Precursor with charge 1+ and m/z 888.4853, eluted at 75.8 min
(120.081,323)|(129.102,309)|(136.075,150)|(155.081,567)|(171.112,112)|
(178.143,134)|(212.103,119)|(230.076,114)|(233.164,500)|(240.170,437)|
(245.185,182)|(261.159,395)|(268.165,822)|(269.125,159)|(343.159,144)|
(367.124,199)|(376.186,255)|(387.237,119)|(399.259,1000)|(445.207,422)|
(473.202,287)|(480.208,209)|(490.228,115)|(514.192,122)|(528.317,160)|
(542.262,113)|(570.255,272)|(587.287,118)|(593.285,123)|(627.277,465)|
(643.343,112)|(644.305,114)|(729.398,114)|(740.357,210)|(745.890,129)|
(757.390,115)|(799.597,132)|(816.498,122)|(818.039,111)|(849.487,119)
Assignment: FLDNPGIL
Confidence in the match: almost certain, 99%
Other candidates: n/a
Elemental formula: C42H65N9O12 | Mass error: +3.1 ppm | Stretches of unproven order: F1-L2
Identified fragments: 245.185 y2; 399.259 y4; 261.159 b2; 376.186 b3; 490.228 b4; 587.287 b5; 644.305 b6; 757.390 b7; 473.202 b4-NH3; 570.255 b5-NH3; 627.277 b6-NH3; 740.357 b7-NH3; 233.164 a2; 155.081 PG internal; 171.112 GI internal; 212.103 NP internal; 230.076 DN internal; 268.165 PGI internal; 269.125 NPG internal; 343.159 LDN internal; 120.081 Imm-F

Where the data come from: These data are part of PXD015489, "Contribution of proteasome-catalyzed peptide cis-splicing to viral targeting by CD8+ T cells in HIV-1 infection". The origin of the sample is Homo sapiens. Conditions of this sample: strain: C8166; material: T cell line cells; treatment: uninfected; extract: HLA class I-bound peptides (W6/32 immunoprecipitation). Note that the peptides were measured with no protease digestion. Data were collected on Orbitrap Fusion Lumos.